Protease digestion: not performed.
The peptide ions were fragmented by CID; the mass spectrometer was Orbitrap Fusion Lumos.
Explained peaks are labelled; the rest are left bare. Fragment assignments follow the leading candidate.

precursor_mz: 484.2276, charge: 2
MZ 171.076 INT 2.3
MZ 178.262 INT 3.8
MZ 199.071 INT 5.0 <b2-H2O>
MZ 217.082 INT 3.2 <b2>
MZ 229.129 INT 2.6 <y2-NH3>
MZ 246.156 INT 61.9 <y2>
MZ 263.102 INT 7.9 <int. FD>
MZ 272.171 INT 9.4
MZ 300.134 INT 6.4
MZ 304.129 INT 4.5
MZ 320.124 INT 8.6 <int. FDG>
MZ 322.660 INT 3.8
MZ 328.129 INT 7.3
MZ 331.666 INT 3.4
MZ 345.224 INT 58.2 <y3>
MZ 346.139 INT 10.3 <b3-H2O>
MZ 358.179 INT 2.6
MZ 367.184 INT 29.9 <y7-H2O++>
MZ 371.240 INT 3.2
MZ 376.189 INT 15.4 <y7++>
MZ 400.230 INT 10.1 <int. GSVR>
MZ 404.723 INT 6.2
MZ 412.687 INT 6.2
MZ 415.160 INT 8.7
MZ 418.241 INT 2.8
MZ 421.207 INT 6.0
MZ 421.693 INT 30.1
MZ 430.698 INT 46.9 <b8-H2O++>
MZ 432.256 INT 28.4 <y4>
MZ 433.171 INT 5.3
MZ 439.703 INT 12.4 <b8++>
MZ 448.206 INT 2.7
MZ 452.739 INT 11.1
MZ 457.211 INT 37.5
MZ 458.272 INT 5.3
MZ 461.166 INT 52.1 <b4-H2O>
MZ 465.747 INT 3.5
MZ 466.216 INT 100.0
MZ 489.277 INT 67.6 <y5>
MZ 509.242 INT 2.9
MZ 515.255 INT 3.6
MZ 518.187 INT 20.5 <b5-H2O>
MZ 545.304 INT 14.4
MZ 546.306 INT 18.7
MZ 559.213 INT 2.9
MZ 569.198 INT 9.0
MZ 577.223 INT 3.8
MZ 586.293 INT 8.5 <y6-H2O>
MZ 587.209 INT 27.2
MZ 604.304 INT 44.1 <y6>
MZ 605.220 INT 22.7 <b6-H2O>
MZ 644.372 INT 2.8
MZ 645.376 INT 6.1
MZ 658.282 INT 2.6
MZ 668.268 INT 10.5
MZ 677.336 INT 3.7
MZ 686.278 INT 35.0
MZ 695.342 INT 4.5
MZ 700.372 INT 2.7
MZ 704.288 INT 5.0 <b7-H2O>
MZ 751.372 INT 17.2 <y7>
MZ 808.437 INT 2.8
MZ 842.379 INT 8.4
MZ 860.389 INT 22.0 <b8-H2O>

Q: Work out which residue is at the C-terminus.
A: A, alanine.

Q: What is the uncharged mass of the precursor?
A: 966.441 Da, obtained as 2 × (m/z − 1.00728).

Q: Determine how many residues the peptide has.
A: It contains 9 residues.

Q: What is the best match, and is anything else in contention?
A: ESFDGSVRA
Certainty: confident, 99%
Probable co-eluting peptide: GTYVSSVPR (2+, m/z 483.26): y2 = 272.171, y3 = 371.240, b4 = 421.207, y4 = 458.272, y5 = 545.304, y6 = 644.372